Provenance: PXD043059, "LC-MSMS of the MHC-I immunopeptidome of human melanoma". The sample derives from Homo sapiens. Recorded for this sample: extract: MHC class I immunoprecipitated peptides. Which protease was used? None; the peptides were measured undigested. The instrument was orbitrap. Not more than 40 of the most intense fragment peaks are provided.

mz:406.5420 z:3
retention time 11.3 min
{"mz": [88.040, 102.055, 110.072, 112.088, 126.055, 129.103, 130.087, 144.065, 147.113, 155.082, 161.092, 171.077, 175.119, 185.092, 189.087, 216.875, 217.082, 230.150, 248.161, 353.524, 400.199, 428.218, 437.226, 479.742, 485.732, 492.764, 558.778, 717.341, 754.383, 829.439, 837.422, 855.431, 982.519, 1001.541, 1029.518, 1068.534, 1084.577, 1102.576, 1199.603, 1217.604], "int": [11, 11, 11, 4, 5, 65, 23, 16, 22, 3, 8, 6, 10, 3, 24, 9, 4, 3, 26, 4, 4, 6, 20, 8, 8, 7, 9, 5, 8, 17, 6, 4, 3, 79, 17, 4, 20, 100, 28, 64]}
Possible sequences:
  DTKRPNEETK - very strong, 99%
Precursor mass error: -0.5 ppm
Protein match: E3 ubiquitin-protein ligase RBBP6 (RBBP6, Q7Z6E9)
Protein positions: 1550-1559
Residues whose order the peaks leave open: P5-E8
Fragment matches: 1102.58 is y9+, 1001.54 is y8+, 129.10 is y1-H2O+, 248.16 is y2+, 189.09 is a2+, 130.09 is y1-NH3+, 147.11 is y1+, 437.23 is y7++, 1084.58 is y9-H2O+, 102.06 is E immonium, 88.04 is a1+, 485.73 is b8++, 492.76 is y8-NH3++, 428.22 is y7-H2O++, 717.34 is y6+, 217.08 is b2+, 112.09 is R-NH3 immonium, 855.43 is y7-H2O+, 230.15 is y2-H2O+